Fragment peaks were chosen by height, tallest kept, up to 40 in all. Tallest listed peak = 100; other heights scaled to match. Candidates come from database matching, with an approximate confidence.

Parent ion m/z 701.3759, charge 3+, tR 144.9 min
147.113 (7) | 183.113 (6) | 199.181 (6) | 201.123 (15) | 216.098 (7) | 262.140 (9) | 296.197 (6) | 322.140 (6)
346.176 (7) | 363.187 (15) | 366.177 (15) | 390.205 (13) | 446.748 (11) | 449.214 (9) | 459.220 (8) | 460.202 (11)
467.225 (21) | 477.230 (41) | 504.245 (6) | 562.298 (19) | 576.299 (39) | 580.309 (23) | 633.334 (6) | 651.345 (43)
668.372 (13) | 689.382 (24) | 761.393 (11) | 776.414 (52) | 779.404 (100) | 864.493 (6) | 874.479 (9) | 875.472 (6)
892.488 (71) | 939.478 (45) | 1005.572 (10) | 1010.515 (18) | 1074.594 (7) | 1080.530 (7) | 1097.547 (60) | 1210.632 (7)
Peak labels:
147.113 y1 +K
262.140 y2 +D
363.187 y3 +T
477.230 y4 +N
576.299 y5 +V
689.382 y6 +L
776.414 y7 +S
939.478 y8 +Y
1010.515 y9 +A
1097.547 y10 +S
1210.632 y11 +I
366.177 b3 +DIH
467.225 b4 +T
580.309 b5 +L
651.345 b6 +A
779.404 b7 +Q
390.205 b7++
892.488 b8 +L
446.748 b8++
1005.572 b9 +I
459.220 y4-H2O
460.202 y4-NH3
1080.530 y10-NH3
449.214 b4-H2O
562.298 b5-H2O
633.334 b6-H2O
761.393 b7-H2O
874.479 b8-H2O
1074.594 b10-H2O
201.123 a2
864.493 a8
216.098 internal NT
322.140 internal SAY
Peptide matches:
1) DIHTLAQLISAYSLVNTDK	99%
Calculated mass: 2101.1055 Da; Intensity explained: 93%; Bonds covered: 16 of 18; Measured neutral mass: 2101.106 Da

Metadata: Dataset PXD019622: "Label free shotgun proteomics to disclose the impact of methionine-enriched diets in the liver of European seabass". The material is from Dicentrarchus labrax. Experimental condition: material: liver; time: 85 days of feeding. Protease for the digest: trypsin. Acquired on Q Exactive.